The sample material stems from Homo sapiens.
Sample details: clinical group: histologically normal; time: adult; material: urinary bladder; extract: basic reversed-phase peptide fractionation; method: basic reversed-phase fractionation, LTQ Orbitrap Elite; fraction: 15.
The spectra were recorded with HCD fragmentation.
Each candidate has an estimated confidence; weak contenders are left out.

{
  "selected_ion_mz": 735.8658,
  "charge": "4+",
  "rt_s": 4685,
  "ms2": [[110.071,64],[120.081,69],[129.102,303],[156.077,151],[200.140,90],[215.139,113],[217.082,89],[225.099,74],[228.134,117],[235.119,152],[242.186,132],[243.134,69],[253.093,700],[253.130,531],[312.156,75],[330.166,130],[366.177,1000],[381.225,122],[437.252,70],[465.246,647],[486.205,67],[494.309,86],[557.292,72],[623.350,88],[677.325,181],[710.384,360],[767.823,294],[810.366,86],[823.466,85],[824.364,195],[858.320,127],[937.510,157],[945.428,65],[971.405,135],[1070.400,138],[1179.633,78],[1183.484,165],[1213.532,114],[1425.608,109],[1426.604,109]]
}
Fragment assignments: 156.077: y1 +H, 253.130: y2 +P, 381.225: y3 +K, 494.309: y4 +L, 623.350: y5 +E, 710.384: y6 +S, 823.466: y7 +L, 937.510: y8 +N, 1179.633: y10 +EI, 253.093: b2 +DH, 366.177: b3 +L, 465.246: b4 +V, 677.325: b6 +PD, 767.823: b13^2, 824.364: b14^2 +L, 945.428: b16^2 +IE, 235.119: y2-H2O, 225.099: a2, 437.252: a4, 200.140: internal IN-CO, 215.139: internal IE-CO, 217.082: internal SE, 228.134: internal IN, 242.186: internal LK, 243.134: internal IE, 312.156: internal VPD, 330.166: internal LSE, 110.071: H immonium
Likeliest peptide: DHLVPDPGC(cam)HYDQLIEINLSELKPH at M+1
P(correct): 90%
Mods: carbamidomethylation on C9 | Molecular formula: C130H199N35O41S | Monoisotopic mass: 2938.4283 Da | Share of listed intensity explained: 80% | Protein: Aconitate hydratase, mitochondrial (ACO2, Q99798) | Position in protein: 324-348 | Neutral mass: 2939.434 Da (M+1 peak)